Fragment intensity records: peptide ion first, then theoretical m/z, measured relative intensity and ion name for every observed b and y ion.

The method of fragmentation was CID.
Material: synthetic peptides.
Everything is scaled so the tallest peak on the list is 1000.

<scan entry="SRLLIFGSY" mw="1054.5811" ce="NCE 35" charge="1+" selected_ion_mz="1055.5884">
<peak_list>
  <pt mz="326.135" intensity="10" annotation="y3"/>
  <pt mz="357.224" intensity="90" annotation="b3"/>
  <pt mz="470.309" intensity="290" annotation="b4"/>
  <pt mz="473.203" intensity="110" annotation="y4"/>
  <pt mz="583.393" intensity="360" annotation="b5"/>
  <pt mz="586.287" intensity="200" annotation="y5"/>
  <pt mz="699.371" intensity="80" annotation="y6"/>
  <pt mz="730.461" intensity="330" annotation="b6"/>
  <pt mz="787.482" intensity="360" annotation="b7"/>
  <pt mz="812.455" intensity="80" annotation="y7"/>
  <pt mz="874.515" intensity="1000" annotation="b8"/>
  <pt mz="968.556" intensity="100" annotation="y8"/>
</peak_list>
</scan>

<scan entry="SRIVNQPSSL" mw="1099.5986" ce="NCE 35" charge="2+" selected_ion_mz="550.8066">
<peak_list>
  <pt mz="219.134" intensity="80" annotation="y2"/>
  <pt mz="244.140" intensity="50" annotation="b2"/>
  <pt mz="349.701" intensity="20" annotation="b6^2+"/>
  <pt mz="357.224" intensity="30" annotation="b3"/>
  <pt mz="398.227" intensity="70" annotation="b7^2+"/>
  <pt mz="403.219" intensity="850" annotation="y4"/>
  <pt mz="441.743" intensity="40" annotation="b8^2+"/>
  <pt mz="456.293" intensity="280" annotation="b4"/>
  <pt mz="485.259" intensity="290" annotation="b9^2+"/>
  <pt mz="531.277" intensity="110" annotation="y5"/>
  <pt mz="570.336" intensity="190" annotation="b5"/>
  <pt mz="645.320" intensity="190" annotation="y6"/>
  <pt mz="698.394" intensity="1000" annotation="b6"/>
  <pt mz="744.389" intensity="20" annotation="y7"/>
  <pt mz="857.473" intensity="80" annotation="y8"/>
  <pt mz="882.479" intensity="170" annotation="b8"/>
  <pt mz="969.511" intensity="40" annotation="b9"/>
</peak_list>
</scan>

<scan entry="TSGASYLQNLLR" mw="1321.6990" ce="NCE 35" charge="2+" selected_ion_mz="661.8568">
<peak_list>
  <pt mz="189.087" intensity="10" annotation="b2"/>
  <pt mz="246.108" intensity="62" annotation="b3"/>
  <pt mz="288.203" intensity="278" annotation="y2"/>
  <pt mz="317.146" intensity="134" annotation="b4"/>
  <pt mz="378.740" intensity="21" annotation="y6^2+"/>
  <pt mz="401.287" intensity="155" annotation="y3"/>
  <pt mz="404.178" intensity="62" annotation="b5"/>
  <pt mz="460.272" intensity="62" annotation="y7^2+"/>
  <pt mz="503.788" intensity="62" annotation="y8^2+"/>
  <pt mz="515.330" intensity="495" annotation="y4"/>
  <pt mz="539.306" intensity="52" annotation="y9^2+"/>
  <pt mz="567.241" intensity="144" annotation="b6"/>
  <pt mz="567.817" intensity="464" annotation="y10^2+"/>
  <pt mz="611.333" intensity="113" annotation="y11^2+"/>
  <pt mz="643.389" intensity="1000" annotation="y5"/>
  <pt mz="680.325" intensity="103" annotation="b7"/>
  <pt mz="756.473" intensity="835" annotation="y6"/>
  <pt mz="808.384" intensity="134" annotation="b8"/>
  <pt mz="919.536" intensity="587" annotation="y7"/>
  <pt mz="922.427" intensity="62" annotation="b9"/>
  <pt mz="1006.568" intensity="845" annotation="y8"/>
  <pt mz="1035.510" intensity="175" annotation="b10"/>
  <pt mz="1077.605" intensity="72" annotation="y9"/>
  <pt mz="1134.627" intensity="186" annotation="y10"/>
  <pt mz="1148.595" intensity="155" annotation="b11"/>
</peak_list>
</scan>

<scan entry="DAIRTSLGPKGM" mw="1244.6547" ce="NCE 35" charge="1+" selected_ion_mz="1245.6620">
<peak_list>
  <pt mz="456.257" intensity="20" annotation="b4"/>
  <pt mz="489.249" intensity="20" annotation="y5"/>
  <pt mz="557.304" intensity="10" annotation="b5"/>
  <pt mz="644.336" intensity="10" annotation="b6"/>
  <pt mz="689.365" intensity="20" annotation="y7"/>
  <pt mz="757.420" intensity="20" annotation="b7"/>
  <pt mz="790.413" intensity="30" annotation="y8"/>
  <pt mz="814.442" intensity="30" annotation="b8"/>
  <pt mz="946.514" intensity="20" annotation="y9"/>
  <pt mz="1039.589" intensity="60" annotation="b10"/>
  <pt mz="1059.598" intensity="40" annotation="y10"/>
  <pt mz="1096.611" intensity="60" annotation="b11"/>
  <pt mz="1130.635" intensity="1000" annotation="y11"/>
</peak_list>
</scan>

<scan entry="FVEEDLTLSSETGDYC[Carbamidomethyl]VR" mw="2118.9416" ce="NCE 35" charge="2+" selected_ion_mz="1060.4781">
<peak_list>
  <pt mz="376.187" intensity="10" annotation="b3"/>
  <pt mz="434.218" intensity="130" annotation="y3"/>
  <pt mz="505.229" intensity="20" annotation="b4"/>
  <pt mz="597.281" intensity="190" annotation="y4"/>
  <pt mz="620.256" intensity="40" annotation="b5"/>
  <pt mz="712.308" intensity="110" annotation="y5"/>
  <pt mz="733.340" intensity="110" annotation="b6"/>
  <pt mz="769.330" intensity="340" annotation="y6"/>
  <pt mz="834.388" intensity="130" annotation="b7"/>
  <pt mz="870.377" intensity="410" annotation="y7"/>
  <pt mz="872.888" intensity="50" annotation="y15^2+"/>
  <pt mz="937.410" intensity="50" annotation="y16^2+"/>
  <pt mz="947.472" intensity="230" annotation="b8"/>
  <pt mz="986.944" intensity="20" annotation="y17^2+"/>
  <pt mz="999.420" intensity="240" annotation="y8"/>
  <pt mz="1034.504" intensity="180" annotation="b9"/>
  <pt mz="1086.452" intensity="480" annotation="y9"/>
  <pt mz="1121.536" intensity="20" annotation="b10"/>
  <pt mz="1173.484" intensity="1000" annotation="y10"/>
  <pt mz="1250.579" intensity="70" annotation="b11"/>
  <pt mz="1286.568" intensity="270" annotation="y11"/>
  <pt mz="1351.626" intensity="100" annotation="b12"/>
  <pt mz="1387.616" intensity="240" annotation="y12"/>
  <pt mz="1408.648" intensity="20" annotation="b13"/>
  <pt mz="1500.700" intensity="50" annotation="y13"/>
  <pt mz="1523.675" intensity="80" annotation="b14"/>
  <pt mz="1615.727" intensity="30" annotation="y14"/>
  <pt mz="1686.738" intensity="60" annotation="b15"/>
  <pt mz="1744.769" intensity="20" annotation="y15"/>
  <pt mz="1846.769" intensity="10" annotation="b16"/>
  <pt mz="1945.837" intensity="20" annotation="b17"/>
</peak_list>
</scan>

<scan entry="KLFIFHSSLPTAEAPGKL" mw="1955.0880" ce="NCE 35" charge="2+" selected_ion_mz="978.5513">
<peak_list>
  <pt mz="317.218" intensity="10" annotation="y3"/>
  <pt mz="389.255" intensity="20" annotation="b3"/>
  <pt mz="414.271" intensity="400" annotation="y4"/>
  <pt mz="485.308" intensity="200" annotation="y5"/>
  <pt mz="502.339" intensity="70" annotation="b4"/>
  <pt mz="614.351" intensity="40" annotation="y6"/>
  <pt mz="649.407" intensity="110" annotation="b5"/>
  <pt mz="654.351" intensity="20" annotation="y13^2+"/>
  <pt mz="671.880" intensity="20" annotation="b12^2+"/>
  <pt mz="685.388" intensity="50" annotation="y7"/>
  <pt mz="727.886" intensity="20" annotation="y14^2+"/>
  <pt mz="736.401" intensity="30" annotation="b13^2+"/>
  <pt mz="771.919" intensity="80" annotation="b14^2+"/>
  <pt mz="784.428" intensity="30" annotation="y15^2+"/>
  <pt mz="786.466" intensity="300" annotation="b6"/>
  <pt mz="820.446" intensity="40" annotation="b15^2+"/>
  <pt mz="848.956" intensity="60" annotation="b16^2+"/>
  <pt mz="857.962" intensity="170" annotation="y16^2+"/>
  <pt mz="873.498" intensity="110" annotation="b7"/>
  <pt mz="883.488" intensity="590" annotation="y9"/>
  <pt mz="913.004" intensity="250" annotation="b17^2+"/>
  <pt mz="914.504" intensity="200" annotation="y17^2+"/>
  <pt mz="960.530" intensity="220" annotation="b8"/>
  <pt mz="996.572" intensity="90" annotation="y10"/>
  <pt mz="1073.614" intensity="640" annotation="b9"/>
  <pt mz="1083.604" intensity="170" annotation="y11"/>
  <pt mz="1170.636" intensity="420" annotation="y12"/>
  <pt mz="1271.715" intensity="40" annotation="b11"/>
  <pt mz="1307.695" intensity="350" annotation="y13"/>
  <pt mz="1342.752" intensity="120" annotation="b12"/>
  <pt mz="1454.764" intensity="290" annotation="y14"/>
  <pt mz="1471.794" intensity="340" annotation="b13"/>
  <pt mz="1542.832" intensity="1000" annotation="b14"/>
  <pt mz="1567.848" intensity="60" annotation="y15"/>
  <pt mz="1696.906" intensity="30" annotation="b16"/>
  <pt mz="1714.916" intensity="10" annotation="y16"/>
</peak_list>
</scan>

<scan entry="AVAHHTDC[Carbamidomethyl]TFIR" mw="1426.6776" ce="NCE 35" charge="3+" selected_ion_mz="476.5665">
<peak_list>
  <pt mz="171.113" intensity="90" annotation="b2"/>
  <pt mz="175.119" intensity="10" annotation="y1"/>
  <pt mz="242.150" intensity="10" annotation="b3"/>
  <pt mz="288.203" intensity="30" annotation="y2"/>
  <pt mz="309.161" intensity="20" annotation="b6^2+"/>
  <pt mz="348.679" intensity="20" annotation="y5^2+"/>
  <pt mz="366.675" intensity="140" annotation="b7^2+"/>
  <pt mz="379.209" intensity="10" annotation="b4"/>
  <pt mz="435.271" intensity="130" annotation="y3"/>
  <pt mz="446.690" intensity="130" annotation="b8^2+"/>
  <pt mz="456.716" intensity="50" annotation="y7^2+"/>
  <pt mz="497.214" intensity="40" annotation="b9^2+"/>
  <pt mz="516.268" intensity="80" annotation="b5"/>
  <pt mz="525.245" intensity="130" annotation="y8^2+"/>
  <pt mz="536.319" intensity="110" annotation="y4"/>
  <pt mz="570.748" intensity="20" annotation="b10^2+"/>
  <pt mz="593.775" intensity="190" annotation="y9^2+"/>
  <pt mz="627.290" intensity="20" annotation="b11^2+"/>
  <pt mz="629.293" intensity="1000" annotation="y10^2+"/>
  <pt mz="678.828" intensity="40" annotation="y11^2+"/>
  <pt mz="696.350" intensity="140" annotation="y5"/>
  <pt mz="732.342" intensity="20" annotation="b7"/>
  <pt mz="811.377" intensity="20" annotation="y6"/>
  <pt mz="912.424" intensity="20" annotation="y7"/>
  <pt mz="1049.483" intensity="70" annotation="y8"/>
</peak_list>
</scan>

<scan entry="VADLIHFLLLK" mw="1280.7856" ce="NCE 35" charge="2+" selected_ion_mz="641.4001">
<peak_list>
  <pt mz="260.197" intensity="50" annotation="y2"/>
  <pt mz="286.140" intensity="310" annotation="b3"/>
  <pt mz="373.281" intensity="80" annotation="y3"/>
  <pt mz="385.750" intensity="70" annotation="y6^2+"/>
  <pt mz="398.721" intensity="20" annotation="b7^2+"/>
  <pt mz="399.224" intensity="180" annotation="b4"/>
  <pt mz="442.292" intensity="30" annotation="y7^2+"/>
  <pt mz="486.365" intensity="80" annotation="y4"/>
  <pt mz="498.834" intensity="150" annotation="y8^2+"/>
  <pt mz="511.805" intensity="30" annotation="b9^2+"/>
  <pt mz="512.308" intensity="110" annotation="b5"/>
  <pt mz="556.347" intensity="550" annotation="y9^2+"/>
  <pt mz="591.866" intensity="340" annotation="y10^2+"/>
  <pt mz="633.433" intensity="270" annotation="y5"/>
  <pt mz="649.367" intensity="60" annotation="b6"/>
  <pt mz="770.492" intensity="1000" annotation="y6"/>
  <pt mz="796.435" intensity="70" annotation="b7"/>
  <pt mz="883.576" intensity="770" annotation="y7"/>
  <pt mz="909.519" intensity="140" annotation="b8"/>
  <pt mz="996.660" intensity="70" annotation="y8"/>
  <pt mz="1022.603" intensity="250" annotation="b9"/>
  <pt mz="1111.687" intensity="120" annotation="y9"/>
  <pt mz="1135.687" intensity="200" annotation="b10"/>
  <pt mz="1182.724" intensity="30" annotation="y10"/>
</peak_list>
</scan>

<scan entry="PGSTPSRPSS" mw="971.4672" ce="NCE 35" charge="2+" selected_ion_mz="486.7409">
<peak_list>
  <pt mz="155.081" intensity="70" annotation="b2"/>
  <pt mz="242.114" intensity="80" annotation="b3"/>
  <pt mz="290.135" intensity="60" annotation="y3"/>
  <pt mz="315.664" intensity="130" annotation="y6^2+"/>
  <pt mz="343.161" intensity="230" annotation="b4"/>
  <pt mz="434.220" intensity="80" annotation="b9^2+"/>
  <pt mz="438.215" intensity="30" annotation="y9^2+"/>
  <pt mz="440.214" intensity="20" annotation="b5"/>
  <pt mz="446.236" intensity="20" annotation="y4"/>
  <pt mz="533.268" intensity="60" annotation="y5"/>
  <pt mz="630.321" intensity="1000" annotation="y6"/>
  <pt mz="683.347" intensity="90" annotation="b7"/>
  <pt mz="731.368" intensity="120" annotation="y7"/>
  <pt mz="818.400" intensity="190" annotation="y8"/>
  <pt mz="875.422" intensity="120" annotation="y9"/>
</peak_list>
</scan>

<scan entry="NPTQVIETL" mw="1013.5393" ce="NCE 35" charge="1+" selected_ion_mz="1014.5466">
<peak_list>
  <pt mz="313.151" intensity="10" annotation="b3"/>
  <pt mz="441.209" intensity="130" annotation="b4"/>
  <pt mz="540.278" intensity="440" annotation="b5"/>
  <pt mz="574.345" intensity="10" annotation="y5"/>
  <pt mz="653.362" intensity="580" annotation="b6"/>
  <pt mz="702.403" intensity="70" annotation="y6"/>
  <pt mz="782.404" intensity="750" annotation="b7"/>
  <pt mz="803.451" intensity="40" annotation="y7"/>
  <pt mz="883.452" intensity="1000" annotation="b8"/>
  <pt mz="900.504" intensity="120" annotation="y8"/>
</peak_list>
</scan>

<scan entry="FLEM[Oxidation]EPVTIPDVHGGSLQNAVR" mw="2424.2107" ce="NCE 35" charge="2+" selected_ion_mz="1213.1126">
<peak_list>
  <pt mz="537.238" intensity="10" annotation="b4"/>
  <pt mz="666.280" intensity="50" annotation="b5"/>
  <pt mz="675.350" intensity="20" annotation="y13^2+"/>
  <pt mz="700.410" intensity="10" annotation="y6"/>
  <pt mz="782.416" intensity="20" annotation="y15^2+"/>
  <pt mz="787.442" intensity="20" annotation="y7"/>
  <pt mz="844.464" intensity="30" annotation="y8"/>
  <pt mz="862.401" intensity="70" annotation="b7"/>
  <pt mz="863.411" intensity="20" annotation="b16^2+"/>
  <pt mz="880.476" intensity="90" annotation="y17^2+"/>
  <pt mz="901.485" intensity="120" annotation="y9"/>
  <pt mz="963.449" intensity="50" annotation="b8"/>
  <pt mz="1018.515" intensity="40" annotation="y19^2+"/>
  <pt mz="1038.544" intensity="150" annotation="y10"/>
  <pt mz="1041.004" intensity="20" annotation="b19^2+"/>
  <pt mz="1076.533" intensity="150" annotation="b9"/>
  <pt mz="1083.036" intensity="40" annotation="y20^2+"/>
  <pt mz="1137.612" intensity="300" annotation="y11"/>
  <pt mz="1139.578" intensity="20" annotation="y21^2+"/>
  <pt mz="1173.586" intensity="40" annotation="b10"/>
  <pt mz="1252.639" intensity="20" annotation="y12"/>
  <pt mz="1288.613" intensity="30" annotation="b11"/>
  <pt mz="1349.692" intensity="1000" annotation="y13"/>
  <pt mz="1387.681" intensity="20" annotation="b12"/>
  <pt mz="1462.776" intensity="110" annotation="y14"/>
  <pt mz="1524.740" intensity="70" annotation="b13"/>
  <pt mz="1563.824" intensity="150" annotation="y15"/>
  <pt mz="1581.762" intensity="10" annotation="b14"/>
  <pt mz="1662.892" intensity="10" annotation="y16"/>
  <pt mz="1759.945" intensity="160" annotation="y17"/>
  <pt mz="1888.988" intensity="20" annotation="y18"/>
</peak_list>
</scan>

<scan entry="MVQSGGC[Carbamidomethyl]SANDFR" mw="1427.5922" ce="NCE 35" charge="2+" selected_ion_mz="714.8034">
<peak_list>
  <pt mz="231.116" intensity="60" annotation="b2"/>
  <pt mz="322.187" intensity="450" annotation="y2"/>
  <pt mz="359.175" intensity="180" annotation="b3"/>
  <pt mz="435.182" intensity="10" annotation="y7^2+"/>
  <pt mz="437.214" intensity="120" annotation="y3"/>
  <pt mz="446.207" intensity="80" annotation="b4"/>
  <pt mz="503.228" intensity="50" annotation="b5"/>
  <pt mz="535.720" intensity="10" annotation="y10^2+"/>
  <pt mz="551.257" intensity="270" annotation="y4"/>
  <pt mz="560.250" intensity="50" annotation="b6"/>
  <pt mz="599.749" intensity="1000" annotation="y11^2+"/>
  <pt mz="622.294" intensity="180" annotation="y5"/>
  <pt mz="649.283" intensity="80" annotation="y12^2+"/>
  <pt mz="709.326" intensity="70" annotation="y6"/>
  <pt mz="720.280" intensity="30" annotation="b7"/>
  <pt mz="807.312" intensity="50" annotation="b8"/>
  <pt mz="869.357" intensity="190" annotation="y7"/>
  <pt mz="878.349" intensity="110" annotation="b9"/>
  <pt mz="926.378" intensity="380" annotation="y8"/>
  <pt mz="983.400" intensity="520" annotation="y9"/>
  <pt mz="992.392" intensity="70" annotation="b10"/>
  <pt mz="1070.432" intensity="880" annotation="y10"/>
  <pt mz="1107.419" intensity="240" annotation="b11"/>
  <pt mz="1198.491" intensity="180" annotation="y11"/>
  <pt mz="1254.488" intensity="60" annotation="b12"/>
</peak_list>
</scan>

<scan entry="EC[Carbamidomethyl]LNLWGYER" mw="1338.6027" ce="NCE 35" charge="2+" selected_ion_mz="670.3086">
<peak_list>
  <pt mz="290.081" intensity="40" annotation="b2"/>
  <pt mz="304.162" intensity="90" annotation="y2"/>
  <pt mz="403.165" intensity="20" annotation="b3"/>
  <pt mz="467.225" intensity="110" annotation="y3"/>
  <pt mz="517.208" intensity="40" annotation="b4"/>
  <pt mz="524.246" intensity="1000" annotation="y4"/>
  <pt mz="525.772" intensity="250" annotation="y8^2+"/>
  <pt mz="605.787" intensity="80" annotation="y9^2+"/>
  <pt mz="630.292" intensity="140" annotation="b5"/>
  <pt mz="710.326" intensity="850" annotation="y5"/>
  <pt mz="816.371" intensity="80" annotation="b6"/>
  <pt mz="823.410" intensity="220" annotation="y6"/>
  <pt mz="937.453" intensity="210" annotation="y7"/>
  <pt mz="1036.456" intensity="10" annotation="b8"/>
  <pt mz="1050.537" intensity="120" annotation="y8"/>
  <pt mz="1165.498" intensity="10" annotation="b9"/>
</peak_list>
</scan>

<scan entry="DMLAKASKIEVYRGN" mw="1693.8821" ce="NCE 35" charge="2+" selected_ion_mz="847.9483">
<peak_list>
  <pt mz="247.075" intensity="60" annotation="b2"/>
  <pt mz="346.183" intensity="40" annotation="y3"/>
  <pt mz="360.159" intensity="250" annotation="b3"/>
  <pt mz="431.196" intensity="190" annotation="b4"/>
  <pt mz="489.772" intensity="10" annotation="y8^2+"/>
  <pt mz="509.247" intensity="150" annotation="y4"/>
  <pt mz="533.288" intensity="20" annotation="y9^2+"/>
  <pt mz="559.291" intensity="50" annotation="b5"/>
  <pt mz="568.807" intensity="30" annotation="y10^2+"/>
  <pt mz="608.315" intensity="280" annotation="y5"/>
  <pt mz="630.328" intensity="350" annotation="b6"/>
  <pt mz="632.854" intensity="260" annotation="y11^2+"/>
  <pt mz="668.373" intensity="180" annotation="y12^2+"/>
  <pt mz="675.360" intensity="10" annotation="b12^2+"/>
  <pt mz="717.360" intensity="160" annotation="b7"/>
  <pt mz="724.915" intensity="150" annotation="y13^2+"/>
  <pt mz="737.358" intensity="410" annotation="y6"/>
  <pt mz="753.411" intensity="400" annotation="b13^2+"/>
  <pt mz="781.922" intensity="410" annotation="b14^2+"/>
  <pt mz="790.435" intensity="1000" annotation="y14^2+"/>
  <pt mz="850.442" intensity="60" annotation="y7"/>
  <pt mz="958.539" intensity="180" annotation="b9"/>
  <pt mz="978.537" intensity="280" annotation="y8"/>
  <pt mz="1065.569" intensity="810" annotation="y9"/>
  <pt mz="1087.582" intensity="160" annotation="b10"/>
  <pt mz="1136.606" intensity="1000" annotation="y10"/>
  <pt mz="1186.650" intensity="130" annotation="b11"/>
  <pt mz="1264.701" intensity="230" annotation="y11"/>
  <pt mz="1335.738" intensity="110" annotation="y12"/>
  <pt mz="1349.713" intensity="60" annotation="b12"/>
</peak_list>
</scan>